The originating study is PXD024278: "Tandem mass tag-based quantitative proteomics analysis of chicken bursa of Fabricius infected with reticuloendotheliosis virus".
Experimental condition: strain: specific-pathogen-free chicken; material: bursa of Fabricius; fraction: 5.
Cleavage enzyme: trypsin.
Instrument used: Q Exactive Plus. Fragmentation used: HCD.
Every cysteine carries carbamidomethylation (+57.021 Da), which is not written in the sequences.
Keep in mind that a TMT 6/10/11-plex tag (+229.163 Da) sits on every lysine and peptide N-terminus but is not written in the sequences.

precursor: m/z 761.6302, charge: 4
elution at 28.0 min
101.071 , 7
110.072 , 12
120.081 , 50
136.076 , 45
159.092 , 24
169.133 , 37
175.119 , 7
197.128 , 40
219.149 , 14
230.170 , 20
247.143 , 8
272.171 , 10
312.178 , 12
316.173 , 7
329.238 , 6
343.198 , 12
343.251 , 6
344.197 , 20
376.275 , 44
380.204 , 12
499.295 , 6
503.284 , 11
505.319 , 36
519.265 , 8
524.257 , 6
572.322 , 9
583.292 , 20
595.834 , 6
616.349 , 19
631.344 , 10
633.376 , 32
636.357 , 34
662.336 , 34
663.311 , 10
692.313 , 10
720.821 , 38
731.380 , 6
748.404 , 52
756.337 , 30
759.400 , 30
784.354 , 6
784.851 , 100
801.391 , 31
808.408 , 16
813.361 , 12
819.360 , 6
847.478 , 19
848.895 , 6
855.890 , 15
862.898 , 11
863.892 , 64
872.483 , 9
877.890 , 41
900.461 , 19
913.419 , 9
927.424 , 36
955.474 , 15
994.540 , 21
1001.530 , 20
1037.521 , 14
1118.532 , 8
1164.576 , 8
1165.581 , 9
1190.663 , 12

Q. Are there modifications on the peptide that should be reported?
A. Modifications to report: none.

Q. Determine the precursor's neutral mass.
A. The calculation (m/z − 1.00728) × 4 returns 3042.492 Da.

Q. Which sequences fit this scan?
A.
#1 VQDNDVHQCDAGWVPVFVDQEK - almost certain

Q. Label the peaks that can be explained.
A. b12++ 784.851, y4+ 748.404, imm(F) 120.081, y1+ 376.275, b13++ 877.890, internal-VP 197.128, b10++ 720.821, internal-VP-CO 169.133, y2+ 505.319, b14++ 927.424, y9-H2O++ 636.357, y3+ 633.376, b5+ 801.391, b11++ 756.337, imm(W) 159.092, y6+ 994.540, internal-PVF 344.197, tag ion 230.170, b8++ 583.292, b6+ 900.461, y5+ 847.478, y3-NH3+ 616.349, internal-VF-CO 219.149, b7+ 1037.521, imm(H) 110.072, y8+ 1190.663, b9++ 663.311, b8+ 1165.581, b3+ 572.322, internal-VF 247.143, b7++ 519.265, imm(Q) 101.071, y8++ 595.834, y4-NH3+ 731.380, b1+ 329.238

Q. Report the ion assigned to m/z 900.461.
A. m/z 900.461 is labelled b6+, which refers to the first 6 residues (VQDNDV), charge 1+.

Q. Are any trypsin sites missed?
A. It has none.

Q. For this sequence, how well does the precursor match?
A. By calculation the m/z is 761.6301, which means an error of +0.2 ppm.

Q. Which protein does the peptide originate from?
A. Cytosolic Fe-S cluster assembly factor NUBP2 (NUBP2, Q5ZKV4), residues 65 to 86.